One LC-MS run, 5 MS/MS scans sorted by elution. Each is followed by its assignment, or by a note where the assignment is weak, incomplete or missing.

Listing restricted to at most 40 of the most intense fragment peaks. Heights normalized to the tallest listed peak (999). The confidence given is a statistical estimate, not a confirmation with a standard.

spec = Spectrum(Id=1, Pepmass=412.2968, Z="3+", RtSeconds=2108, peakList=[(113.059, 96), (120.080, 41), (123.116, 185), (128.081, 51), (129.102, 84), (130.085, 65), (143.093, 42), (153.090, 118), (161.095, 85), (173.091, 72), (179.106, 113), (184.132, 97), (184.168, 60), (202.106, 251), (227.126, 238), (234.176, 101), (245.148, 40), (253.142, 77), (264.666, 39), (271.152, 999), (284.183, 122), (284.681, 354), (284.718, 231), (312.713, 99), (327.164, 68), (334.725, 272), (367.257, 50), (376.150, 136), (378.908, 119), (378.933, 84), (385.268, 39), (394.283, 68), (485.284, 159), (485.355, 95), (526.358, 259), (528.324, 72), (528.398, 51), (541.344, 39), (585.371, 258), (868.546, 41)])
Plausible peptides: not identified

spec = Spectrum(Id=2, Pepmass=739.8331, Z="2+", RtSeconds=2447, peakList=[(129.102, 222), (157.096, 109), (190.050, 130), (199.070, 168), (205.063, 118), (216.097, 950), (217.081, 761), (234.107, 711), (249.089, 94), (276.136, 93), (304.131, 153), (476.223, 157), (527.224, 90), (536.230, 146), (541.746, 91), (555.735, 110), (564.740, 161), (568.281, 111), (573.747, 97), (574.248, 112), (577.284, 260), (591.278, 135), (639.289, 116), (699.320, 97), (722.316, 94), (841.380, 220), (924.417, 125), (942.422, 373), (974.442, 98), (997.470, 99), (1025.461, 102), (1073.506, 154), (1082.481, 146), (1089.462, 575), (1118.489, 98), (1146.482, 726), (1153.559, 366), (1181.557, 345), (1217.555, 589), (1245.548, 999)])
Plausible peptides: {"GDFRYTTTM[Oxidation]GVNT": "99%"}
Peak assignments:
* 129.102 = int. GV-CO
* 157.096 = int. GV
* 205.063 = int. M[Oxidation]G
* 216.097 = y2-H2O
* 217.081 = y2-NH3
* 234.107 = y2
* 249.089 = int. TM[Oxidation]
* 304.131 = int. M[Oxidation]GV
* 476.223 = b4
* 536.230 = b9-H2O^2
* 564.740 = b10-H2O^2
* 568.281 = int. FRYT
* 573.747 = b10^2
* 574.248 = b10^2 M+1
* 639.289 = b5
* 722.316 = b6-H2O
* 841.380 = b7
* 924.417 = b8-H2O
* 942.422 = b8
* 1025.461 = b9-CH4SO
* 1082.481 = b10-CH4SO
* 1089.462 = b9
* 1118.489 = a10
* 1146.482 = b10
* 1181.557 = b11-CH4SO
* 1217.555 = a11
* 1245.548 = b11

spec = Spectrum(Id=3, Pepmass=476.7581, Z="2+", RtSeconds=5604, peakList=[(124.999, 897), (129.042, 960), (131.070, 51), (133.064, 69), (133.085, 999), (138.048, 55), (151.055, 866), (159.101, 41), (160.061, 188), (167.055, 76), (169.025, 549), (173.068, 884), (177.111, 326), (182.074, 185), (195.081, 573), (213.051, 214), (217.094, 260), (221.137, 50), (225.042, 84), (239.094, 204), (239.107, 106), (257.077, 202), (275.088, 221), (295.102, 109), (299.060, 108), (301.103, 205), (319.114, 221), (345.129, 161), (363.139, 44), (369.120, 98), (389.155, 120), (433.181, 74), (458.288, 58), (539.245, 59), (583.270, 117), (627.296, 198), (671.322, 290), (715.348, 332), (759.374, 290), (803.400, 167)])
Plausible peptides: unidentified

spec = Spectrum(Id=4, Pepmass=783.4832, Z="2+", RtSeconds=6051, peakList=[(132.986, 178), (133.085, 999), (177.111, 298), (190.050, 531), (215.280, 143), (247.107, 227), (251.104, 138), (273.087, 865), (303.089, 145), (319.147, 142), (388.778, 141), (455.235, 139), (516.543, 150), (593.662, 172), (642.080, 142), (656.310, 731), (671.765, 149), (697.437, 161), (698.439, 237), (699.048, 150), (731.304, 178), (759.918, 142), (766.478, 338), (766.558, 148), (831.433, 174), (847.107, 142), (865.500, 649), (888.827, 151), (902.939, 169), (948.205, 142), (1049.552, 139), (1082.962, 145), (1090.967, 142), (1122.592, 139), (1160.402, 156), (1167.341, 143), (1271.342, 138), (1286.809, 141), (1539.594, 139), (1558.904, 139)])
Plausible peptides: unknown

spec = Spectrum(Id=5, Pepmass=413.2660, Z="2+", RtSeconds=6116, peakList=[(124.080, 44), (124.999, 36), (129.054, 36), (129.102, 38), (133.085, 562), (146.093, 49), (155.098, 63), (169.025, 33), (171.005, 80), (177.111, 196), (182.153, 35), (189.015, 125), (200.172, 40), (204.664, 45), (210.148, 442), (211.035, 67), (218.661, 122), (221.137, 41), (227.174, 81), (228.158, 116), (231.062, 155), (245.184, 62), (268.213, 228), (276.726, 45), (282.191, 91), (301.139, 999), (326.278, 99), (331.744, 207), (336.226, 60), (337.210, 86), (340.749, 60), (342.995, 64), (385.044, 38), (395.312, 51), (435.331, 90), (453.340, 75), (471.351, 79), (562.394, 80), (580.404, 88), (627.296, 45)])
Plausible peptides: unassigned

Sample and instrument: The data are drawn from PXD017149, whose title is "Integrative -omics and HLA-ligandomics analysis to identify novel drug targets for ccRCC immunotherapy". The sample derives from Homo sapiens. Sample conditions: material: tumor tissue; clinical group: clear cell renal cell carcinoma; extract: HLA class II peptides (Tü39 and L243 immunoprecipitation). The peptides went into the measurement without being digested by a protease. Instrument used: LTQ Orbitrap. Fragmentation used: HCD.